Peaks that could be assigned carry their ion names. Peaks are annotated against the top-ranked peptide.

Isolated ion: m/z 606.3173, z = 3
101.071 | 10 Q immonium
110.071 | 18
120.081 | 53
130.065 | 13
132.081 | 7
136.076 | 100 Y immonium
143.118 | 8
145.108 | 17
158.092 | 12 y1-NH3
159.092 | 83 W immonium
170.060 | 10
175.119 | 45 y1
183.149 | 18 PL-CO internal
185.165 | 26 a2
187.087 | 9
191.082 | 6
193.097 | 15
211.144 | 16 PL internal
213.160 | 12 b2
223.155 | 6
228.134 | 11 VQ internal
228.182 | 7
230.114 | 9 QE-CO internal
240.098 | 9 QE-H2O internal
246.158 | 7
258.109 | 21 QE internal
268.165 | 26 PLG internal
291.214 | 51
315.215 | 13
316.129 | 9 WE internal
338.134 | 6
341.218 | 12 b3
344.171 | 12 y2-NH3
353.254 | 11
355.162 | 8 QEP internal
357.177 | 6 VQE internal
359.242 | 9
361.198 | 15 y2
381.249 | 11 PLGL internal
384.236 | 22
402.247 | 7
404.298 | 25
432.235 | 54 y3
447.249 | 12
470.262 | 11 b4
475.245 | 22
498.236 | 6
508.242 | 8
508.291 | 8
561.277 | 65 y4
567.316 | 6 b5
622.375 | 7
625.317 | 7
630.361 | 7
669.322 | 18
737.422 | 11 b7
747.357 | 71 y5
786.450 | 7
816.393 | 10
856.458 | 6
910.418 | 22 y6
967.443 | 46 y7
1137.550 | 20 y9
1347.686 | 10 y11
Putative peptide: IVQEPLGLGYWEAWR, probability 99%
Chemical formula: C87H125N21O22 | Calculated monoisotopic mass: 1815.9308 Da | Protein match: Sperm acrosome membrane-associated protein 3 (Spaca3, Q9D9X8) | Residues: 190-204 | Species: Mus musculus

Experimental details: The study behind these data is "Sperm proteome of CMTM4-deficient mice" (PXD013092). Origin (species): Mus musculus. The sample: material: sperm; itraq mix: Cmtm4 knockout and wild type. For digestion, trypsin was used. Measured on Q Exactive.